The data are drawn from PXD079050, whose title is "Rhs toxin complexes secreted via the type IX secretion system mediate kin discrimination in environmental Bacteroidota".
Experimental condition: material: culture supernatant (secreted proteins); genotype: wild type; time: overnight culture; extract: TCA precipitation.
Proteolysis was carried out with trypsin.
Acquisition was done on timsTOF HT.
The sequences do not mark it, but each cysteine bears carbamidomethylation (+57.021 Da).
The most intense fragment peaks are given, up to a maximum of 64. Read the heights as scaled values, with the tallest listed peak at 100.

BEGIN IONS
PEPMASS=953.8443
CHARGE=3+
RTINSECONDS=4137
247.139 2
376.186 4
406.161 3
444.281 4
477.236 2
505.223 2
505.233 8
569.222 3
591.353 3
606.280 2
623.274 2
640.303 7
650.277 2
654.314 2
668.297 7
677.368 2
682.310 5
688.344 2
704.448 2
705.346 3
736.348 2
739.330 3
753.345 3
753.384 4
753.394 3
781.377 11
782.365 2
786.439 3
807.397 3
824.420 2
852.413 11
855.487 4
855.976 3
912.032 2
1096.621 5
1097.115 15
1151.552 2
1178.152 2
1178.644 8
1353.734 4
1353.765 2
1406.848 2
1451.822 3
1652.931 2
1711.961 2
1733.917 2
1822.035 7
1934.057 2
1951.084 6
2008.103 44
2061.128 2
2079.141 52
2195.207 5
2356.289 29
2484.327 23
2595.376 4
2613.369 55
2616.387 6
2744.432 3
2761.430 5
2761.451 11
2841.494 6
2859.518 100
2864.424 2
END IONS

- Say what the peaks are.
  b3 = 376.186, int FEE = 406.161, y4 = 444.281, a4 = 477.236, b4 = 505.233, int FEEY = 569.222, y5 = 591.353, b5-H2O = 650.277, b5 = 668.297, a6 = 753.384, b6 = 781.377, a7 = 824.420, b7 = 852.413, y20^2 = 1096.621, b10 = 1151.552, y21^2 = 1178.152, y12 = 1451.822, y16 = 1822.035, y17-NH3 = 1934.057, y17 = 1951.084, y18 = 2008.103, y19-H2O = 2061.128, y19 = 2079.141, y22 = 2484.327, y23-H2O = 2595.376, y23 = 2613.369, parent = 2859.518

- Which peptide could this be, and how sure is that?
  1. VFEEYLAGELGSLVYKDNKIFPSIK | very strong, 99%

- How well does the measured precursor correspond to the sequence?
  Error in ppm: +0.2 (calculated m/z 953.8441).